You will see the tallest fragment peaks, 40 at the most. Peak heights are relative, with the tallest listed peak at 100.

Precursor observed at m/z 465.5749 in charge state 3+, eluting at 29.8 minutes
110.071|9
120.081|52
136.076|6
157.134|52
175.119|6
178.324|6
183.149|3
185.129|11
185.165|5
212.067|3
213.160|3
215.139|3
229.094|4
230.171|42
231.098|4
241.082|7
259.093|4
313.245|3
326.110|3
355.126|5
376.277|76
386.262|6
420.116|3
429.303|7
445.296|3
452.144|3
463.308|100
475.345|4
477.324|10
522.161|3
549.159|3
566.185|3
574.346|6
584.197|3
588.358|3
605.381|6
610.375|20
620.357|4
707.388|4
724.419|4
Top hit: AIEENNNFSK[TMT6plex]
Confidence: leaning, 75%
Other contenders: ALEENNNFSK[TMT6plex] [doubtful, 25%]
The I/L forms fit the peaks equally well.
Observed mass: 1393.703 Da
Fragment ions, taking the likeliest candidate: y1 = 376.277, y2 = 463.308, y3 = 610.375, y4 = 724.419, b2 = 185.129, y2-18 = 445.296, y4-17 = 707.388, a2 = 157.134, internal-NN = 229.094, internal-EE-28 = 231.098, internal-EE-18 = 241.082, internal-EE = 259.093, immonium F = 120.081, tag ion = 230.171

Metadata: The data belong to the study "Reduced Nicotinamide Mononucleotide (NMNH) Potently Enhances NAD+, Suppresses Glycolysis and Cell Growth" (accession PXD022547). Sample organism: Homo sapiens. Recorded for this sample: material: cultured cells. The proteins had been digested by trypsin. Fragmentation: HCD; instrument: Orbitrap Fusion Lumos.